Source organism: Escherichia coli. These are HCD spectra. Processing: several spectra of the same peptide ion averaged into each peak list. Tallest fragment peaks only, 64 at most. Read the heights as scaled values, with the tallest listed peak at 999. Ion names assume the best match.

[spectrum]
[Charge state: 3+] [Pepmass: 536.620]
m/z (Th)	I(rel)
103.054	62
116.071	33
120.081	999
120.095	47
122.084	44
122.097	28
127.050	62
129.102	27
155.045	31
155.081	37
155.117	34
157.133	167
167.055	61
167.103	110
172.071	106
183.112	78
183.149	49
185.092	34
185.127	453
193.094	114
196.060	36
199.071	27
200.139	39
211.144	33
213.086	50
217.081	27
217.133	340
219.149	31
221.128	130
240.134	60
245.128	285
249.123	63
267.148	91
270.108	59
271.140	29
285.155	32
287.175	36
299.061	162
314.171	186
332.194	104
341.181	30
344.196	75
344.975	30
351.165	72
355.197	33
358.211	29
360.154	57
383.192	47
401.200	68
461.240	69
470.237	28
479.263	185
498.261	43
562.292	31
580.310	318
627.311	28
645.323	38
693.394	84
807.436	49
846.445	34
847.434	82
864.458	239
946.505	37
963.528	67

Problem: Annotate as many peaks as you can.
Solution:
mz,ion
120.081,imm F
157.133,a2
172.071,GN internal
185.092,DP-CO internal
185.127,b2
199.071,TD-H2O internal
213.086,DP internal
217.081,TD internal
217.133,PF-CO internal
221.128,TF-CO internal
240.134,y3++
245.128,PF internal
249.123,TF internal
271.140,VGN internal
285.155,GNL internal
332.194,y2
344.196,PFV internal
360.154,DPF internal
383.192,b4-H2O
401.200,b4
479.263,y3
562.292,y4-H2O
580.310,y4
627.311,b6-H2O
645.323,b6
693.394,y5
807.436,y6
846.445,y7-H2O
847.434,y7-NH3
864.458,y7
946.505,y8-NH3
963.528,y8

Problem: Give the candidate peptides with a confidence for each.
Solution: IATDPFVGNLTFFR[+10.0083]
Certainty: 99%

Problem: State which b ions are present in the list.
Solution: b2, b4 and b6.

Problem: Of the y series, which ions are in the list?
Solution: y2, y3, y4, y5, y6, y7 and y8.

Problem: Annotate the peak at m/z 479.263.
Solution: The m/z 479.263 peak is y3, meaning the last 3 residues (FFR), charge 1+.

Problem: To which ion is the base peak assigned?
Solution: The peak at m/z 120.081 is assigned to imm F, which represents the immonium ion of phenylalanine.